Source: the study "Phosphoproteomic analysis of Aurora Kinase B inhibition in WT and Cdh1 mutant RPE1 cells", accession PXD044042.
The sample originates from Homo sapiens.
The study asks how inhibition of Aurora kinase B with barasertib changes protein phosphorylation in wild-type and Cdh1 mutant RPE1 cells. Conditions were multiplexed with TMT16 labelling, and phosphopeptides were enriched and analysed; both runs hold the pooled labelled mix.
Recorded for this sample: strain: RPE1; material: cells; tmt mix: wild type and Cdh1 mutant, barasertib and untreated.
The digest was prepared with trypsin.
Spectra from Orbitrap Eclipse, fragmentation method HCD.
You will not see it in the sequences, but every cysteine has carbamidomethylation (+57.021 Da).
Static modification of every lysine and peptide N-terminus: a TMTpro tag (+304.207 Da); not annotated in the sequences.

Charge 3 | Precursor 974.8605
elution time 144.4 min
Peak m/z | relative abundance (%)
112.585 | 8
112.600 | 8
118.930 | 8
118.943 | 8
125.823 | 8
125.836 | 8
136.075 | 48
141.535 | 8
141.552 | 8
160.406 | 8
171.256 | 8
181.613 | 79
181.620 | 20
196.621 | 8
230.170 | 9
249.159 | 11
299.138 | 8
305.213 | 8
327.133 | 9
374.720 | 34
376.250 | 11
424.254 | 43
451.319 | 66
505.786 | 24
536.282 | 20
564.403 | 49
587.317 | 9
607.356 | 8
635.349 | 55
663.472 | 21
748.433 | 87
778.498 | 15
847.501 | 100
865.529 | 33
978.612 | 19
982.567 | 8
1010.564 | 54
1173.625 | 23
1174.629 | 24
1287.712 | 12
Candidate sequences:
#1 ACVIVYYIEDDGEIISDVLK (99%)
Modified residues: only the fixed ones
Chemical formula: C120[13C]14H214N24[15N]4O41S
Mass error: +0.1 ppm
Explained intensity: 67%
Cleavages seen: 13 of 19
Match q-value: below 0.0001
Protein: CD109 antigen (CD109, Q6YHK3)
Species: Homo sapiens
Residues the ladder does not order: I8-I14
Ion assignments:
- y1, 451.32
- y2, 564.40
- y3, 663.47
- y4, 778.50
- y5, 865.53
- y6, 978.61
- b1, 376.25
- b2, 536.28
- b3, 635.35
- b4, 748.43
- b5, 847.50
- b6, 1010.56
- b7, 1173.63
- a3, 607.36
- a6, 982.57
- int. YY-CO, 299.14
- int. YY, 327.13
- Y immonium, 136.08
- intact tag, 305.21
- b7 iso1, 1174.63